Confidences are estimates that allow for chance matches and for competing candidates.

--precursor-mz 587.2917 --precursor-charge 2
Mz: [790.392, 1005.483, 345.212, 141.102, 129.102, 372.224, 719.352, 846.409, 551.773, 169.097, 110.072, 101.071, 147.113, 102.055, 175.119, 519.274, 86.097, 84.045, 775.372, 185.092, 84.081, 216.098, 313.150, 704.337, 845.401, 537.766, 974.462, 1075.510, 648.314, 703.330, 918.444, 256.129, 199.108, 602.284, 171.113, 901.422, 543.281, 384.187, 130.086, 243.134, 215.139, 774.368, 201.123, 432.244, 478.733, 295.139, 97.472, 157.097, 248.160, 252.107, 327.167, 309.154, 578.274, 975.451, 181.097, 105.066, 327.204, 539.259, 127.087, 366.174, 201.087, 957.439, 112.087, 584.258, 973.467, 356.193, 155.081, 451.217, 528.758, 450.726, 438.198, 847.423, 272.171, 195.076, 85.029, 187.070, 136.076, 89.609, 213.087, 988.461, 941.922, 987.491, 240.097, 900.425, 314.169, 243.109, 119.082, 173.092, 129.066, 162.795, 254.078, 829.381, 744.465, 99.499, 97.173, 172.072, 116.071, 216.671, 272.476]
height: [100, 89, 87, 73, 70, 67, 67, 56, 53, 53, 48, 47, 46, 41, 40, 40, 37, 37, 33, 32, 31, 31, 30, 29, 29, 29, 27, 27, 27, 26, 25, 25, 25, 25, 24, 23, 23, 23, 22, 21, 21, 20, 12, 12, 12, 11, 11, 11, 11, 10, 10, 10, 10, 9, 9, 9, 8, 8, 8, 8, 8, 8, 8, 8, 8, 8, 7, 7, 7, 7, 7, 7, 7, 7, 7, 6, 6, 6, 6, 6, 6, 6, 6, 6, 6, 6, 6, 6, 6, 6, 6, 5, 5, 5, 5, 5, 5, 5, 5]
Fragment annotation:
147.113,y1+
248.160,y2+
345.212,y3+
432.244,y4+
519.274,y5+
648.314,y6+
719.352,y7+
790.392,y8+
918.444,y9+
1005.483,y10+
551.773,y11++
169.097,b2+
256.129,b3+
384.187,b4+
129.102,y1-H2O+
130.086,y1-NH3+
327.204,y3-H2O+
901.422,y9-NH3+
450.726,y9-H2O++
451.217,y9-NH3++
988.461,y10-NH3+
366.174,b4-H2O+
438.198,b5-NH3+
141.102,a2+
356.193,a4+
295.139,int(PSQ-H2O)
313.150,int(PSQ)
84.045,imm(E-H2O)
84.081,imm(K-NH3)
101.071,imm(Q)
102.055,imm(E)
Rank 1: APSQAAESSPTK
Confidence: 99%
Mods: none | Calculated monoisotopic mass: 1172.5673 Da | Intensity explained: 52% | Cleavages seen: 11 of 11 | Stretches of unproven order: none

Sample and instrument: The sample analysed here came from Mus musculus. Recorded for this sample: genotype: wild type. Proteins were subjected to digestion with trypsin. Spectra were recorded on Q Exactive Plus using HCD fragmentation.